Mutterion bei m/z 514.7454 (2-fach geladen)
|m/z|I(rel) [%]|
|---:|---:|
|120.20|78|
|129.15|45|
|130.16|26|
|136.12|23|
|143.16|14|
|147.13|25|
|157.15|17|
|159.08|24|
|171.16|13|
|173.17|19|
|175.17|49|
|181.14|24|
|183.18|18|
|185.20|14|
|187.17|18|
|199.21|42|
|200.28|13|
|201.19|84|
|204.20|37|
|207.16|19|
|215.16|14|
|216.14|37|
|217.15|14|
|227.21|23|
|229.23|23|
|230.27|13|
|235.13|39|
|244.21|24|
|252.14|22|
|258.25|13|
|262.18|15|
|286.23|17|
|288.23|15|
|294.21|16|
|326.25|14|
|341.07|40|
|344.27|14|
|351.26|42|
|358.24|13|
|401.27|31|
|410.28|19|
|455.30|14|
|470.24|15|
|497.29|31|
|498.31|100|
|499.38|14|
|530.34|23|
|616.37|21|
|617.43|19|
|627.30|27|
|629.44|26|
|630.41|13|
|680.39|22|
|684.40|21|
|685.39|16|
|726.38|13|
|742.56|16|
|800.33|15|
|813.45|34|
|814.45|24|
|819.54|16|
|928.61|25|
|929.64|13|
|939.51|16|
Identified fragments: 498.31 (y4); 120.20 (imm F); 129.15 (y1-H2O); 199.21 (b2-NH3); 351.26 (y3); 204.20 (y2); 216.14 (b2); 813.45 (y6); 147.13 (y1); 159.08 (imm W); 684.40 (y5); 187.17 (y2-NH3); 499.38 (y4 isotope)
First choice: SQEWFFGK [0.99]
Theoretical neutral mass: 1027.4763 Da | Mass error: -0.1 ppm | Explained intensity: 32% | Bond coverage: 6 of 7 | From protein: Tyrosine-protein kinase (A0A913YB25) | Taxon: Exaiptasia diaphana | Residues whose order the peaks leave open: S1-Q2

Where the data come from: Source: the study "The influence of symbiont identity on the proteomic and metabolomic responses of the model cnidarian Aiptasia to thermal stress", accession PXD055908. Species sampled: Exaiptasia diaphana. Experimental condition: material: host tissue fraction (symbionts removed). Digested with trypsin. Fragmentation by HCD; spectra measured on Orbitrap Fusion Lumos. Fragment m/z values are accurate only to about 0.5.